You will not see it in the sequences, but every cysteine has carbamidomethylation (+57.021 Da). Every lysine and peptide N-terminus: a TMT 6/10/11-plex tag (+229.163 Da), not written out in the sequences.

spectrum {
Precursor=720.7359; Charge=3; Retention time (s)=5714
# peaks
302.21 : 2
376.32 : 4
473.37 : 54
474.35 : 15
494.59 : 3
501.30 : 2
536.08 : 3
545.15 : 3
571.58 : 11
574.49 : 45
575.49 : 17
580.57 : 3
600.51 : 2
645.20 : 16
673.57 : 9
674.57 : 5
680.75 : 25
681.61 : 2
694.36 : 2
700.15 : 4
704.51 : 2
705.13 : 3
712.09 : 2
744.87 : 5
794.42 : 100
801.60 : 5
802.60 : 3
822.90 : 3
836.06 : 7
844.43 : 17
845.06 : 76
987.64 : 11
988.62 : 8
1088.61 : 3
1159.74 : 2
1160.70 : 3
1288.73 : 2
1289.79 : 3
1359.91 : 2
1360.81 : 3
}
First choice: NTTNDLVTAEAQVTPK
Posterior probability: 99%
Elemental formula: C87[13C]8H160N22[15N]2O32; Theoretical neutral mass: 2159.1840 Da; Precursor mass error: +0.9 ppm; Matched intensity: 55%; Backbone bonds with an ion: 9 of 15; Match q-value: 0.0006; Order not shown by the fragments: N1-V7
Matched peaks:
376.32 y1
473.37 y2
574.49 y3
673.57 y4
801.60 y5
501.30 y7++
987.64 b7
1088.61 b8
545.15 b8++
1159.74 b9
580.57 b9++
1288.73 b10
645.20 b10++
1359.91 b11
680.75 b11++
844.43 b14++
536.08 b8-H2O++
571.58 b9-H2O++
474.35 y2 isotope
575.49 y3 isotope
674.57 y4 isotope
802.60 y5 isotope
988.62 b7 isotope

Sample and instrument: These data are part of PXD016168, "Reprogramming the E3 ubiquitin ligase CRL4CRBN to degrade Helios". Species sampled: Homo sapiens. Recorded for this sample: run type: fraction series; strain: Jurkat; material: cells; health: T-cell acute lymphoblastic leukemia cell line; time: 4 hours; tmt channels: vehicle (DMSO) x3, ALV1 1 µM, ALV2 1 µM; fraction: 19. Protease for the digest: trypsin. MS instrument: Orbitrap Fusion Lumos | fragmentation: CID. Fragment m/z values are accurate only to about 0.5.